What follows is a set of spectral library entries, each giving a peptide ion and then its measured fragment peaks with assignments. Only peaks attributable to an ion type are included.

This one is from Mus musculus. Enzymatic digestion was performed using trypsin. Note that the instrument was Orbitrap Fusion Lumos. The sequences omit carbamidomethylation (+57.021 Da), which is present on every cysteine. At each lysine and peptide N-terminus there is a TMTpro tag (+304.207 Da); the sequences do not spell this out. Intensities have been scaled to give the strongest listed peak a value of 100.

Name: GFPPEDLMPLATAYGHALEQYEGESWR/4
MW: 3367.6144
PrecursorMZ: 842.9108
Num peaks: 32
110.0708 9 H immonium
120.0803 21 F immonium
136.0751 15 Y immonium
159.0911 7 W immonium
175.1183 15 y1
183.1485 33 internal PL-CO
211.1435 19 internal PL
282.1805 10 internal PLA
342.1290 9 internal PED
362.2351 11 b1
439.1814 42 internal PPED
448.2292 6 y3
481.3086 19 a2
509.3034 100 b2
606.3559 15 b3
634.2936 16 y5
763.3349 10 y6
832.4531 6 b5
926.3984 9 y7
947.4774 69 b6
1054.4573 14 y8
1060.5612 14 b7
1183.4980 18 y9
1191.6113 6 b8
1296.5834 25 y10
1367.6202 30 y11
1504.6787 12 y12
1561.7007 23 y13
1724.7604 13 y14
1795.7957 6 y15
1967.8828 9 y17
2178.0203 14 y19
Reliability: 99%

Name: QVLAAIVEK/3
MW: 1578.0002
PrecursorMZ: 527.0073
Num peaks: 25
157.1332 4 internal LA-CO
185.1282 3 internal LA
185.1645 6 internal VL-CO
201.1230 5 internal VE-CO
213.1595 2 internal VL
229.1179 4 internal VE
281.6793 4 y2-H2O²⁺
305.2141 9 tag ion
405.2780 2 a1
433.2727 29 b1
451.3196 55 y1
504.3460 4 a2
532.3411 74 b2
562.3510 13 y2-H2O
580.3622 69 y2
617.4301 2 a3
645.4250 92 b3
679.4304 45 y3
688.4671 2 a4
716.4620 100 b4
759.5042 4 a5
787.4991 96 b5
792.5143 6 y4
863.5509 3 y5
900.5822 12 b6
Reliability: 99%

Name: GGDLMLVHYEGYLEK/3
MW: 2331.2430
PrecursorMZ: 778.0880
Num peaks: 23
110.0710 87 H immonium
136.0755 18 Y immonium
237.1342 6 internal VH
273.1346 17 internal HY-CO
301.1293 15 internal HY
305.2143 53 tag ion
350.1347 5 internal YEG
362.2359 5 b1
412.1610 7 internal HYE-H2O
430.1732 5 internal HYE
451.3203 100 y1
534.2847 58 b3
562.3528 6 y2-H2O
580.3626 23 y2
647.3694 78 b4
693.4473 15 y3
863.4987 9 a6
891.4948 85 b6
913.5340 21 y5
990.5631 58 b7
1042.5754 16 y6
1127.6216 19 b8
1205.6375 11 y7
Reliability: 99%